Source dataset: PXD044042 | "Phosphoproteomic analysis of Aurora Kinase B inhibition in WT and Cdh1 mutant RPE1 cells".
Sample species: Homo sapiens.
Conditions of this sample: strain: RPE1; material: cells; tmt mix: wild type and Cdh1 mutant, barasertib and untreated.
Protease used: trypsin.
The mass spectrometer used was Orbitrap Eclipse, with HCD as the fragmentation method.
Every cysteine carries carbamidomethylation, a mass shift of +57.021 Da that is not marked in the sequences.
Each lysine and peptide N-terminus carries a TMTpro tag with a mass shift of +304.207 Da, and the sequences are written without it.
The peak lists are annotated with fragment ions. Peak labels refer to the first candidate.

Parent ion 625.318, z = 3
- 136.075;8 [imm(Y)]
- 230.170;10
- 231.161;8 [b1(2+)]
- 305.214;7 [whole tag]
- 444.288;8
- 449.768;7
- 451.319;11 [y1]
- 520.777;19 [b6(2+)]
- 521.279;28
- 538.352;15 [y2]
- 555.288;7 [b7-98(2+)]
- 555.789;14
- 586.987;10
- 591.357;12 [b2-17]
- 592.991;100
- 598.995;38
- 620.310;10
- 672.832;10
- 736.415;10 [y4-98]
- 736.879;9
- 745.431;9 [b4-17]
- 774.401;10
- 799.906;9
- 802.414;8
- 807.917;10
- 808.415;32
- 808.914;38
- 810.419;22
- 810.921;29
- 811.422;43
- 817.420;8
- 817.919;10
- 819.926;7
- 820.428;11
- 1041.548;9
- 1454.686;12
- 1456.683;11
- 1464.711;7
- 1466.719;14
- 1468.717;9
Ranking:
- RFPGYDS[Phospho]ESK [high, 99%]
Modified residues: phosphorylation on S7
Elemental formula: C68[13C]14H127N16[15N]4O27P
Theoretical neutral mass: 1872.9268 Da
Share of listed intensity explained: 16%
Bond coverage: 4 of 9
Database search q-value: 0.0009
From protein: Large ribosomal subunit protein uL18 (RPL5, P46777)
Residues: 179-188